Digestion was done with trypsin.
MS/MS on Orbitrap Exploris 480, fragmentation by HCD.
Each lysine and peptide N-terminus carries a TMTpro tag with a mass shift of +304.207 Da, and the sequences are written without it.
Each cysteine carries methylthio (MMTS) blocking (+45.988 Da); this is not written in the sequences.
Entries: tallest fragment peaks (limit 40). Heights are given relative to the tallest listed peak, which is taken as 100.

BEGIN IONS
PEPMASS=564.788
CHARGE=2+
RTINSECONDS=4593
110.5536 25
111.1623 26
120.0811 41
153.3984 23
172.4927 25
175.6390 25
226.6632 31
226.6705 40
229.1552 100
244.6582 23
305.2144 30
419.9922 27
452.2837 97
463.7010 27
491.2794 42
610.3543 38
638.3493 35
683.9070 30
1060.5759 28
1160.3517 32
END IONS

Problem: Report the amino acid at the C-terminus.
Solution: Leucine or isoleucine (L/I).

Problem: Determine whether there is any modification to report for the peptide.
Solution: Modifications to report: none.

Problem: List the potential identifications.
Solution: EGFLCPL (fairly confident, 90%)

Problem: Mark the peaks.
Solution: y2 229.1552; b2 491.2794; b3 638.3493; a3 610.3543; imm. F 120.0811; whole tag 305.2144

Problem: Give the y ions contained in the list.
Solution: y2.

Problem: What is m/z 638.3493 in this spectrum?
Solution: The peak at m/z 638.3493 is b3: the first 3 residues (EGF), charge 1+.